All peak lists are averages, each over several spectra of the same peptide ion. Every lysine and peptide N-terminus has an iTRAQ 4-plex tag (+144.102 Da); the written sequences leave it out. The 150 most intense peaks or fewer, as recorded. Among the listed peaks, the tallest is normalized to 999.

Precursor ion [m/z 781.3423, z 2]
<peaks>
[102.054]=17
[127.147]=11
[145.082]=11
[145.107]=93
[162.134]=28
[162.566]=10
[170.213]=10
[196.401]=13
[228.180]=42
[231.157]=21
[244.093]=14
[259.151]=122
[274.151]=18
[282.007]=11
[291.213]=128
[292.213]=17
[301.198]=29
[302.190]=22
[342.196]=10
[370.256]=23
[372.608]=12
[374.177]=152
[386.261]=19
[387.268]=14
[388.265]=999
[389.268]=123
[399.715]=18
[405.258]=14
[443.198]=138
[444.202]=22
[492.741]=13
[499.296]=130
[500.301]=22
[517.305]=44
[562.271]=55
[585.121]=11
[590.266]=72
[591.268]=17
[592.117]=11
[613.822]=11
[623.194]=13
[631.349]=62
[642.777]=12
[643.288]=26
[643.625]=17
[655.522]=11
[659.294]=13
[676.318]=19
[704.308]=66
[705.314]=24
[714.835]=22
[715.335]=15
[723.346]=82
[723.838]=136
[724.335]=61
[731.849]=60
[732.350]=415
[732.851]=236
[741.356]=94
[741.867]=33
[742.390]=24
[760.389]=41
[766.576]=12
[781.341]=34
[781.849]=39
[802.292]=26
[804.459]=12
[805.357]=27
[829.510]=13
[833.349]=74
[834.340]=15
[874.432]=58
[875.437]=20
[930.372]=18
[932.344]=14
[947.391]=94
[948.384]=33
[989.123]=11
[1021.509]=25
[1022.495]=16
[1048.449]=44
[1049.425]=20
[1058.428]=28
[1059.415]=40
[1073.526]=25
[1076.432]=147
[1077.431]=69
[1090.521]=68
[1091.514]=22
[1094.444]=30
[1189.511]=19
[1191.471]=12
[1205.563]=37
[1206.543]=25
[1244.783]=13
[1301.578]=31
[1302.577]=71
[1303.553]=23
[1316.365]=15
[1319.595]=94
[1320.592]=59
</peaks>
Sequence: NDS[Phospho]FNENEPK
How sure: 0.99
Formula: C57[13C]6H97N16[15N]2O26P
Order not shown by the fragments: none
Matched peaks: [(291.213, "y1"), (388.265, "y2"), (517.305, "y3"), (631.349, "y4"), (760.389, "y5"), (874.432, "y6"), (1021.509, "y7"), (259.151, "b1"), (374.177, "b2"), (802.292, "b5"), (370.256, "y2-H2O"), (499.296, "y3-H2O"), (1090.521, "y8-H3PO4"), (443.198, "b3-H3PO4"), (590.266, "b4-H3PO4"), (704.308, "b5-H3PO4"), (833.349, "b6-H3PO4"), (947.391, "b7-H3PO4"), (1076.432, "b8-H3PO4"), (231.157, "a1"), (732.350, "parent-H3PO4^2"), (781.341, "parent^2"), (244.093, "int NE"), (102.054, "imm(E)"), (145.107, "cleaved tag"), (292.213, "y1 M+1"), (389.268, "y2 M+1"), (444.202, "b3-H3PO4 M+1"), (500.301, "y3-H2O M+1"), (591.268, "b4-H3PO4 M+1"), (705.314, "b5-H3PO4 M+1"), (732.851, "parent-H3PO4^2 M+1"), (781.849, "parent^2 M+1"), (834.340, "b6-H3PO4 M+1"), (875.437, "y6 M+1"), (948.384, "b7-H3PO4 M+1"), (1077.431, "b8-H3PO4 M+1"), (1091.514, "y8-H3PO4 M+1")]

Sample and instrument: The sample material stems from Plasmodium falciparum. Ion dissociation was performed by HCD.